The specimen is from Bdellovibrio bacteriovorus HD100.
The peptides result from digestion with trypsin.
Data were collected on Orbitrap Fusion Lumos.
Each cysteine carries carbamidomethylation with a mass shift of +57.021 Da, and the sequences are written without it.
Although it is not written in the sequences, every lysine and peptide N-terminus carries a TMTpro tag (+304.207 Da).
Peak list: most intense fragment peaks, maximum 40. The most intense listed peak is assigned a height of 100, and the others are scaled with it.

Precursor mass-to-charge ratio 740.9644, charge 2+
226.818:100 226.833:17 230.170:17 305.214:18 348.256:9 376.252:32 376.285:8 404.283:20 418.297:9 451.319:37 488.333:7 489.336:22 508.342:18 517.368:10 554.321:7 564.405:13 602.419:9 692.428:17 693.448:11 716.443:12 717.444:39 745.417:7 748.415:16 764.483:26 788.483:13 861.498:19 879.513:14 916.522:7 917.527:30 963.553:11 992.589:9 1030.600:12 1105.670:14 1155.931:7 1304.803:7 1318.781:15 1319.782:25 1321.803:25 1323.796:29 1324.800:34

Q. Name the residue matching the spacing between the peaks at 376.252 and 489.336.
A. Taking the difference yields 113.084, in agreement with leucine or isoleucine (L/I), residue mass 113.084.

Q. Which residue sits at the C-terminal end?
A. Lysine, i.e. K.

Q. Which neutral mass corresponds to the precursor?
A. Subtract 1.00728 from the m/z and multiply the result by 2: 1479.914 Da.

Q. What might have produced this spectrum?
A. ALLDAELK (0.99)

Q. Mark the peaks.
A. [(717.444, "b4"), (451.319, "y1"), (376.252, "b1"), (917.527, "b6"), (764.483, "y4"), (489.336, "b2"), (861.498, "y5-H2O"), (305.214, "cleaved tag"), (879.513, "y5"), (1105.670, "y7"), (788.483, "b5"), (564.405, "y2"), (1030.600, "b7"), (693.448, "y3"), (602.419, "b3"), (992.589, "y6"), (348.256, "a1")]